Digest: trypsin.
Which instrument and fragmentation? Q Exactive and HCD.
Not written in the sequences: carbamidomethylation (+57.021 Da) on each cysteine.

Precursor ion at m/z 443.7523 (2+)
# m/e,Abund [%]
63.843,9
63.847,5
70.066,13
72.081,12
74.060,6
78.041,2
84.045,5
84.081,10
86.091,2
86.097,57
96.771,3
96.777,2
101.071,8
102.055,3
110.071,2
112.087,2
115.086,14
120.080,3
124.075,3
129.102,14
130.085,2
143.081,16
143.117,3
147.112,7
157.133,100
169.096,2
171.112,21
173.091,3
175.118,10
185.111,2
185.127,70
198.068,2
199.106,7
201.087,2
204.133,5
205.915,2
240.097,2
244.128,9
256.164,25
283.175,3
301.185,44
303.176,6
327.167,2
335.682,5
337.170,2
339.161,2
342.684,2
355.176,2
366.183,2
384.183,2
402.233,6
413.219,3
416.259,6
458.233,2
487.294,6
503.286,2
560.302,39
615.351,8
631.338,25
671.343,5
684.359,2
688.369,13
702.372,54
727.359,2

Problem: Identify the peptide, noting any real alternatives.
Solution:
* ALAAGTTPGK (high, 99%)

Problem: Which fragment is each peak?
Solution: 70.066 -> P immonium, 74.060 -> T immonium, 84.081 -> K-NH3 immonium, 86.097 -> L/I immonium, 115.086 -> internal AA-CO, 129.102 -> y1-H2O, 130.085 -> y1-NH3, 143.081 -> internal AA, 147.112 -> y1, 157.133 -> a2, 171.112 -> internal TP-CO, 185.127 -> b2, 199.106 -> internal TP, 204.133 -> y2, 256.164 -> b3, 283.175 -> y3-H2O, 301.185 -> y3, 342.684 -> y8-H2O²⁺, 402.233 -> y4, 560.302 -> y6, 631.338 -> y7, 684.359 -> y8-H2O, 702.372 -> y8

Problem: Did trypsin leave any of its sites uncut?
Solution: Missed cleavages: none.

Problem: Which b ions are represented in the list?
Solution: b2 and b3.